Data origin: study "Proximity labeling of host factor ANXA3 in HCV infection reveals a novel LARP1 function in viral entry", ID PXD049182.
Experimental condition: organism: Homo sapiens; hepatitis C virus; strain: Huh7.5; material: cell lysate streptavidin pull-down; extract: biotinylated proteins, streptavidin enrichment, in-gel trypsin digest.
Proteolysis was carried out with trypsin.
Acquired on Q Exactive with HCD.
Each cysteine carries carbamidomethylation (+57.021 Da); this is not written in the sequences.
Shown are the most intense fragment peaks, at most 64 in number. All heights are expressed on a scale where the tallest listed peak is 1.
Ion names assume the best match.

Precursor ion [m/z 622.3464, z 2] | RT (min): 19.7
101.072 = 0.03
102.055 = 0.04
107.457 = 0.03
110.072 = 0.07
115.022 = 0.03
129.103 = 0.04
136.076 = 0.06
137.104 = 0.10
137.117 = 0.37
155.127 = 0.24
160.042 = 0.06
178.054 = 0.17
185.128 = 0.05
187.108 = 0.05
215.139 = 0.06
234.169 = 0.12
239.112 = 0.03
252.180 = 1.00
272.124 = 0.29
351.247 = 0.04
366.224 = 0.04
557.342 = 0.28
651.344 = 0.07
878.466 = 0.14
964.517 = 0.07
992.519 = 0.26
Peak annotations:
155.13 y1
252.18 y2
366.22 y3
651.34 b5
878.47 b7
992.52 b8
137.12 y1-H2O
234.17 y2-H2O
964.52 a8
101.07 imm Q
102.06 imm E
Assignment: IR[Label:13C(6)15N(4)]QNEINNPK[Label:13C(6)15N(2)] - tentative
Observed mass: 1242.678 Da